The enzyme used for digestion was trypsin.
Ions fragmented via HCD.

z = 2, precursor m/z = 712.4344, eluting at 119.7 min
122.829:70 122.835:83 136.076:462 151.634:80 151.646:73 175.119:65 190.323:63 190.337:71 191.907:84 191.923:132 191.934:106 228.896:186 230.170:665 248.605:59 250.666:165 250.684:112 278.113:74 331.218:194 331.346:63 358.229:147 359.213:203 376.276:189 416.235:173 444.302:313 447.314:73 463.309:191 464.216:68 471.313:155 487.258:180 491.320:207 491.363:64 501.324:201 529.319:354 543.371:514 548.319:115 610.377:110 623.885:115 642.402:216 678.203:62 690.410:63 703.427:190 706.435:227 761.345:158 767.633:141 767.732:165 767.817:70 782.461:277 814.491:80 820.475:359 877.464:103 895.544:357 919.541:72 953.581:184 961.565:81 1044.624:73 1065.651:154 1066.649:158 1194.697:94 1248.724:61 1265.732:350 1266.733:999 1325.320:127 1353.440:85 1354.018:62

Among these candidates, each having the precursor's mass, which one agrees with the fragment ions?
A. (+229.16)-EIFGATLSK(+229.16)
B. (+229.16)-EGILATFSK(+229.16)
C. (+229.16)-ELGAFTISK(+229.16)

Answer: B
For the b and y ions, the match counts are 5 for A, 12 for B and 7 for C.

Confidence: 0.99
Peak assignments: tag ion at 230.170 | a1 at 331.218 | b1 at 359.213 | y1 at 376.276 | b2 at 416.235 | y2 at 463.309 | a3 at 501.324 | b3 at 529.319 | y3 at 610.377 | b4 at 642.402 | precursor-H2O²⁺ at 703.427 | y5 at 782.461 | b6 at 814.491 | y6 at 895.544 | b7 at 961.565 | y8 at 1065.651 | y8+i at 1066.649